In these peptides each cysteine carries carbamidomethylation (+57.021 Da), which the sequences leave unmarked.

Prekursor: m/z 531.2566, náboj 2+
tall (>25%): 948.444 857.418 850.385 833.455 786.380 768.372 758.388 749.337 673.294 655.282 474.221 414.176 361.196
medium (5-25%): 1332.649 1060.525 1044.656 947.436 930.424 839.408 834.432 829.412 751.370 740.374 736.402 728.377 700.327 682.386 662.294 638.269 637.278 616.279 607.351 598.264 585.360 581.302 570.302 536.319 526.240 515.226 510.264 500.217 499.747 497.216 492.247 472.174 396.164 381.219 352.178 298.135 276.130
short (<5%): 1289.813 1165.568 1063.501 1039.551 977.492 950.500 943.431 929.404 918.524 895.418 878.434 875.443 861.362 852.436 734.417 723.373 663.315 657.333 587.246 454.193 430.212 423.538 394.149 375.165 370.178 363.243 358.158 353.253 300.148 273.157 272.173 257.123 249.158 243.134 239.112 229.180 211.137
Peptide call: EFHTTGLAW - near certain, 99%
Modified residues: none
Theoretical neutral mass: 1060.4978 Da
Error: +0.8 ppm
Intensity explained: 42%
Bonds covered: 6 of 8
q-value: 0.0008
Protein: Adenylyl cyclase-associated protein 1 (CAP1, Q01518)
Protein positions: 199-207
Organism: Homo sapiens
Peptide ends: one end was not made by the enzyme
Peak assignments: 276.13 [y2] | 396.16 [b3-H2O] | 414.18 [b3] | 497.22 [b4-H2O] | 515.23 [b4] | 598.26 [b5-H2O] | 616.28 [b5] | 655.28 [b6-H2O] | 673.29 [b6] | 758.39 [a7] | 768.37 [b7-H2O] | 786.38 [b7] | 839.41 [b8-H2O] | 857.42 [b8]

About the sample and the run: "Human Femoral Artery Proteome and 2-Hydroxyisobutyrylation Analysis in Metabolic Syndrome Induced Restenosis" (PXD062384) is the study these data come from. In terms of species, the sample is from Homo sapiens. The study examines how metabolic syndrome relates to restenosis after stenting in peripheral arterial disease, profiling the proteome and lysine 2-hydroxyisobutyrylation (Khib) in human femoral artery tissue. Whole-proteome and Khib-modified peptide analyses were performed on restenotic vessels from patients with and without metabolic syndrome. Enzyme used for proteolysis: trypsin. Measurements were performed with timsTOF Pro as the instrument. Fragment peaks have been charge-reduced to 1+ wherever their charge could be determined.